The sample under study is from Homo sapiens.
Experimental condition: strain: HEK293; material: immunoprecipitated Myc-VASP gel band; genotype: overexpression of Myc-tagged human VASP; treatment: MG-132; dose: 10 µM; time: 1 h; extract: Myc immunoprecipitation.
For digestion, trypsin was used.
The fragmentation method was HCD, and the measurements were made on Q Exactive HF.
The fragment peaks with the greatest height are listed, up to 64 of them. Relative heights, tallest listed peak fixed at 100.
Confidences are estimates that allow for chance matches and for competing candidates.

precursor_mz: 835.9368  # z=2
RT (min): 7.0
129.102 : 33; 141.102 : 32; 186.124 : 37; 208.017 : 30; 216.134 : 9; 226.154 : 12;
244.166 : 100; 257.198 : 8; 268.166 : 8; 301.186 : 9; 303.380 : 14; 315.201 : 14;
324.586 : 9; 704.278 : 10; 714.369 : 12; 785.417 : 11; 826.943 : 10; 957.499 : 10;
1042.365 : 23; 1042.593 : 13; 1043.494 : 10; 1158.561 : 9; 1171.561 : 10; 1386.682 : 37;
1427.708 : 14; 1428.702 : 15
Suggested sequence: (cam)-KVSKQEEASGGPTAPK
ID confidence: low
Could also be: K(cam)VSKQEEASGGPTAPK (very low)
Protein: Vasodilator-stimulated phosphoprotein (VASP, P50552)
Fragment ions under the best match:
mz,ion
129.10,y1-H2O
186.12,b1
216.13,internal SK
226.15,y2-H2O
244.17,y2
257.20,a2
268.17,b2-NH3
315.20,y3
714.37,y8
785.42,y9
826.94,p-H2O(2+)
957.50,b8
1043.49,y11
1158.56,b11
1171.56,y12
1386.68,y14
1427.71,b14
1428.70,b14 M+1